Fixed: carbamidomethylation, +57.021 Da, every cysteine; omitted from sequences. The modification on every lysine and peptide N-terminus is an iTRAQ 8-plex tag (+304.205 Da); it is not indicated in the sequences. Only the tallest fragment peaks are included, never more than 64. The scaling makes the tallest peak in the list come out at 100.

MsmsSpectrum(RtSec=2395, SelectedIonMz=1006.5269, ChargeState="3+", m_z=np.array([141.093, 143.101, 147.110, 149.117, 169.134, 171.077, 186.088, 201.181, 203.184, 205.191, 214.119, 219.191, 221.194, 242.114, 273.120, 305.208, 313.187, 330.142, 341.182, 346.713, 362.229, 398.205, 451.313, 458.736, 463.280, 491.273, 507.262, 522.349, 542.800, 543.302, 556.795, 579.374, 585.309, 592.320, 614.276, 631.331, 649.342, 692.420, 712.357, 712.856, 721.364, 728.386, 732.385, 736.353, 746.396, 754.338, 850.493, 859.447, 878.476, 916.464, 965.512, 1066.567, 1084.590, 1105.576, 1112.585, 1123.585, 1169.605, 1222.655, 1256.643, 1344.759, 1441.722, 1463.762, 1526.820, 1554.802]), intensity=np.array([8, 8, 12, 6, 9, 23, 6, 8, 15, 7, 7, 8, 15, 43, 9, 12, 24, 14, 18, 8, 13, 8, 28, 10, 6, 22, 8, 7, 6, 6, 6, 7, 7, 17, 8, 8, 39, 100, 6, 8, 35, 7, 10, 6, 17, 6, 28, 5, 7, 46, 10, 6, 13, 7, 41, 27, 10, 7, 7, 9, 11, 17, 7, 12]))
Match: GETGPP[Oxidation]GPVGSQGLP[Oxidation]GAVGTDGTP[Oxidation]GAK (0.75)
Measured neutral mass: 3016.559 Da
Peak identities: {"internal-P[Oxidation]G": 171.077, "internal-QG": 186.088, "internal-P[Oxidation]GA": 242.114, "internal-GSQ": 273.120, "internal-GSQG": 330.142, "internal-PVGS": 341.182, "y4^2": 346.713, "b1": 362.229, "internal-P[Oxidation]GAVG": 398.205, "y1": 451.313, "a2": 463.280, "b2": 491.273, "y2": 522.349, "y3": 579.374, "b3": 592.320, "b4-H2O": 631.331, "b4": 649.342, "y4": 692.420, "b5-H2O": 728.386, "y13^2": 732.385, "b5": 746.396, "y6": 850.493, "b6": 859.447, "b7": 916.464, "y7": 965.512, "y8": 1066.567, "a9": 1084.590, "y9-H2O": 1105.576, "b9": 1112.585, "y9": 1123.585, "b10": 1169.605, "y10": 1222.655, "b11": 1256.643, "b13": 1441.722, "y13": 1463.762, "b14": 1554.802}

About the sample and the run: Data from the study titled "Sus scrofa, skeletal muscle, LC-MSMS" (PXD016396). The sample analysed here came from Sus scrofa domesticus. The sample: run type: fraction series; strain: Duroc x Landrace x Large White crossbred; material: longissimus dorsi skeletal muscle; multiplexed diets: control (1.31% lysine), lysine deficiency (0.83% lysine), lysine rescue, pooled reference; fraction: 10. Protease used: trypsin. Fragmentation was carried out by HCD, with Orbitrap Fusion as the instrument.